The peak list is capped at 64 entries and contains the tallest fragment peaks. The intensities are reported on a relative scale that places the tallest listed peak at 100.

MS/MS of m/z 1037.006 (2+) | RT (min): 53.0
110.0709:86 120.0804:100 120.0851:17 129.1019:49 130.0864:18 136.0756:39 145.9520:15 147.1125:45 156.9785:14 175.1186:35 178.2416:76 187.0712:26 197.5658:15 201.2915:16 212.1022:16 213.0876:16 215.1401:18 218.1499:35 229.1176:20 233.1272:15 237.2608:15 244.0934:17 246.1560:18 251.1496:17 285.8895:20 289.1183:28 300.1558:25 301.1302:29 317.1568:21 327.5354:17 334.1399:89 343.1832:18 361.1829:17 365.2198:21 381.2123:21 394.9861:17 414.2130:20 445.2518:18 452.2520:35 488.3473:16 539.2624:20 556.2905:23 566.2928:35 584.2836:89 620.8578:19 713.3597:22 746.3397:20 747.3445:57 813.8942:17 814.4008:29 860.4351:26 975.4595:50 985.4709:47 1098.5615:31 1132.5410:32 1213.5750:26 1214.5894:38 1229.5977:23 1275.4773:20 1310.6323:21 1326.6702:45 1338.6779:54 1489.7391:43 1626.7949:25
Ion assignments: y1 +K (147.1125) | y2 +A (218.1499) | y3 +F (365.2198) | y4 +S (452.2520) | y5 +N (566.2928) | y6 +F (713.3597) | y9 +GSQ (985.4709) | y10 +L (1098.5615) | y11 +D (1213.5750) | y12 +L (1326.6702) | y13 +Y (1489.7391) | y14 +H (1626.7949) | y14++ (813.8942) | b2 +DA (187.0712) | b3 +F (334.1399) | b5 +LH (584.2836) | b6 +Y (747.3445) | b7 +L (860.4351) | b8 +D (975.4595) | y1-H2O (129.1019) | y1-NH3 (130.0864) | b11-H2O (1214.5894) | a5 (556.2905) | internal LD (229.1176) | internal LH (251.1496) | internal HY (301.1302) | internal LHY (414.2130) | imm H (110.0709) | imm F (120.0804) | imm Y (136.0756) | y14++ 13C (814.4008)
ID: DAFLHYLDLGSQFNSFAK
Confidence: 0.99
Monoisotopic mass: 2072.0003 Da
Matched intensity: 63%
Backbone bonds with an ion: 14 of 17
Neutral mass: 2071.997 Da

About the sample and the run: The sample was taken from Prevotella intermedia ATCC 25611 = DSM 20706. The sample: strain: ATCC 25611; medium: brain-heart infusion and tryptic soy broth with hemin, vitamin K and cysteine; time: 24 h growth. Proteolysis: trypsin. Note that the instrument was Orbitrap Fusion Lumos.